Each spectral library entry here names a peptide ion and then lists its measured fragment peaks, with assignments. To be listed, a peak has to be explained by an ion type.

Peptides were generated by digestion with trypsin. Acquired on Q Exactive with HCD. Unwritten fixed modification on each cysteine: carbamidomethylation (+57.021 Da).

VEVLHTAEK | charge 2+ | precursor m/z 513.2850
102.055/941 "E immonium"
110.071/2100 "H immonium"
129.102/2357 "y1-H2O"
130.086/1781 "y1-NH3"
147.112/2418 "y1"
201.123/8174 "a2"
229.118/10000 "b2"
239.113/617 "HT internal"
251.149/1014 "LH internal"
328.186/2305 "b3"
347.192/1267 "y3"
399.227/1144 "y7^2+"
439.195/1444 "HTAE internal"
448.241/2915 "y4"
454.746/2136 "y8-H2O^2+"
504.286/889 "precursor-H2O^2+"
567.292/1340 "y5-H2O"
585.298/5747 "y5"
698.384/5049 "y6"
797.453/5952 "y7"
908.489/1226 "y8-H2O"
926.487/3857 "y8"
Est. probability: 0.99

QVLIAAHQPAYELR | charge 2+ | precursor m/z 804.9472
101.072/2242 "a1"
136.076/4381 "Y immonium"
175.119/4181 "y1"
200.140/4214 "a2"
228.135/5764 "b2"
288.202/2659 "y2"
323.206/2404 "b3-H2O"
341.219/5088 "b3"
733.435/2910 "b7"
748.399/9825 "y6"
795.929/5296 "precursor-H2O^2+"
796.436/6170 "precursor-NH3^2+"
876.458/3718 "y7"
1013.523/10000 "y8"
1084.543/7441 "y9"
1155.590/8986 "y10"
1381.765/4386 "y12"
Est. probability: 0.99

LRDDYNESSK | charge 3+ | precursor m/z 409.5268
127.085/949 "b2-NH3^2+"
129.102/4861 "y1-H2O"
130.087/1804 "y1-NH3"
136.076/10000 "Y immonium"
147.113/3606 "y1"
234.145/2014 "y2"
321.178/2307 "y3"
450.223/2167 "y4"
500.245/9238 "b4"
547.233/2217 "y5-NH3"
564.262/1334 "y5"
663.312/2683 "b5"
777.345/1072 "b6"
Est. probability: 0.99

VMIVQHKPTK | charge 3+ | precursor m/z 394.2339
101.071/1307 "Q immonium"
104.053/2179 "M immonium"
110.072/2500 "H immonium"
129.102/10000 "y1-H2O"
130.087/2104 "y1-NH3"
147.113/2822 "y1"
185.165/4124 "IV-CO internal"
203.121/6406 "a2"
213.160/710 "IV internal"
217.137/6797 "MI-CO internal"
228.134/793 "VQ internal"
231.117/1332 "b2"
245.132/2496 "MI internal"
248.159/1075 "y2"
266.162/2827 "HK internal"
327.203/688 "y3-H2O"
345.213/4722 "y3"
360.710/1265 "y6-H2O^2+"
361.205/2561 "y6-NH3^2+"
365.192/1392 "VQH internal"
369.717/1021 "y6^2+"
410.247/792 "y7-H2O^2+"
419.250/3362 "y7^2+"
473.309/2032 "y4"
475.793/3359 "y8^2+"
493.288/1886 "VQHK internal"
532.306/533 "y9-H2O^2+"
541.313/2391 "y9^2+"
592.352/557 "y5-H2O"
610.369/3174 "y5"
720.412/1294 "y6-H2O"
738.423/2551 "y6"
837.494/2922 "y7"
Est. probability: 0.99